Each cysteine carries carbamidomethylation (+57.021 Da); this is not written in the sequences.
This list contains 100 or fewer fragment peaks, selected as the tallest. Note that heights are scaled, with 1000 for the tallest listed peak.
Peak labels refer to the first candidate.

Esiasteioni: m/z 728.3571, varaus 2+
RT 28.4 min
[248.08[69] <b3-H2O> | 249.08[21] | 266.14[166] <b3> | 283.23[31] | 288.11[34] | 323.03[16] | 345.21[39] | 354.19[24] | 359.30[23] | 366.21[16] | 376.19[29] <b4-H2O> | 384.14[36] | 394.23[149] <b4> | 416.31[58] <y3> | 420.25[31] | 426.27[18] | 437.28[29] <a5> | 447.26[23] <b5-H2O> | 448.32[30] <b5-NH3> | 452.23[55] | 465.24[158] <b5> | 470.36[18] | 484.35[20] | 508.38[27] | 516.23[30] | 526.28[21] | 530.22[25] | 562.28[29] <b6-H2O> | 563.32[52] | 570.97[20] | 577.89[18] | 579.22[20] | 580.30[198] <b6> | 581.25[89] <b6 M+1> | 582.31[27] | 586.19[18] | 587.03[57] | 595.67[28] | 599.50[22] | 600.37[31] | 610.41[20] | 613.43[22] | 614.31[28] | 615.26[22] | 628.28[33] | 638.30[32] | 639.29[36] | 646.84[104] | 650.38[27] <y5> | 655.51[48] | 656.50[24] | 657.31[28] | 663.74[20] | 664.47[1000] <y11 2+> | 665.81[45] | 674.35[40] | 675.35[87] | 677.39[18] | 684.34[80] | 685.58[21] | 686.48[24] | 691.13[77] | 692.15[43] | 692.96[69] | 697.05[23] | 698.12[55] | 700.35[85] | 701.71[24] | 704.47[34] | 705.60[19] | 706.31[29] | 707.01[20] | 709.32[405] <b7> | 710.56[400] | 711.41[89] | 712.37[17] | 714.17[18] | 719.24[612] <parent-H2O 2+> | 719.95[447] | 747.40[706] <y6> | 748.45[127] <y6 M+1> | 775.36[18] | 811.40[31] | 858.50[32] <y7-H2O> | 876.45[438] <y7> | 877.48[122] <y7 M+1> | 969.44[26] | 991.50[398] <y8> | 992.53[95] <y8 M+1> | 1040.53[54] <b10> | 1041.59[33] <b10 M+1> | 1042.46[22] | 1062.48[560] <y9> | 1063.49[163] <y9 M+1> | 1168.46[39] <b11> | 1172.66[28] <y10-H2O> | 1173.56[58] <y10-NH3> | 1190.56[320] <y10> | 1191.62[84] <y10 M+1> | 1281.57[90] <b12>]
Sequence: AGHQADEPSFQIR [0.99]
Molecular formula: C62H94N20O21; Calculated mass: 1454.6902 Da; Precursor mass error: +6.5 ppm; Observed mass: 1454.700 Da; Order taken from the database: A1-G2, S9-F10

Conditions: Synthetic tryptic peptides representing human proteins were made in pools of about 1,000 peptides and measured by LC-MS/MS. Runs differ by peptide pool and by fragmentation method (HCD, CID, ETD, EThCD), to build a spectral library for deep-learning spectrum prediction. Sample conditions: run type: standard; material: synthetic tryptic peptide pool. Data were collected with CID fragmentation on Orbitrap Fusion ETD. Low-resolution MS/MS; allow 0.5 m/z on fragment masses. The sample consists of synthetic peptides.